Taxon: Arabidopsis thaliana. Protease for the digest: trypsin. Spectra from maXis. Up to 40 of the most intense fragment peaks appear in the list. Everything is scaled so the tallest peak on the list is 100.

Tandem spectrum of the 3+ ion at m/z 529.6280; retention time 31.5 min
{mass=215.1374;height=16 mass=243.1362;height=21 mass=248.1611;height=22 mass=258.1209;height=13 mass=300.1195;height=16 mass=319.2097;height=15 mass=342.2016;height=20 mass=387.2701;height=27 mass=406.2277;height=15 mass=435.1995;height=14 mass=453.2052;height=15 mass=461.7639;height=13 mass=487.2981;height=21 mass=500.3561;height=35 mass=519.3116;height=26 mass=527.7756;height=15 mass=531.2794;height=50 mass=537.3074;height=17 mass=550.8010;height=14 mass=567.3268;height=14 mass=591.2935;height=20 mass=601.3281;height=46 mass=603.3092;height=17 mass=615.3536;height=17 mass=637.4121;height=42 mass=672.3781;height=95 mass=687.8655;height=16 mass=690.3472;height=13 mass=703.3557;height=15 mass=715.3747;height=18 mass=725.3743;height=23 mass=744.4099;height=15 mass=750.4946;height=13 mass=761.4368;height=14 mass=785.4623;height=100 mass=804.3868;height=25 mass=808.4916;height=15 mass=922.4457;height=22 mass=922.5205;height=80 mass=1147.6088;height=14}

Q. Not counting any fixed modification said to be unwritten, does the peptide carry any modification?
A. None.

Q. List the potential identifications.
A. VLEVSHHLGQNVVR, probability 99%

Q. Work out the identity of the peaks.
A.
b3	342.2016
internal EVSH	453.2052
y8(2+)	461.7639
y4	487.2981
b10(2+)	550.8010
y5	615.3536
y6	672.3781
y12(2+)	687.8655
y13(2+)	744.4099
y7	785.4623
y8	922.5205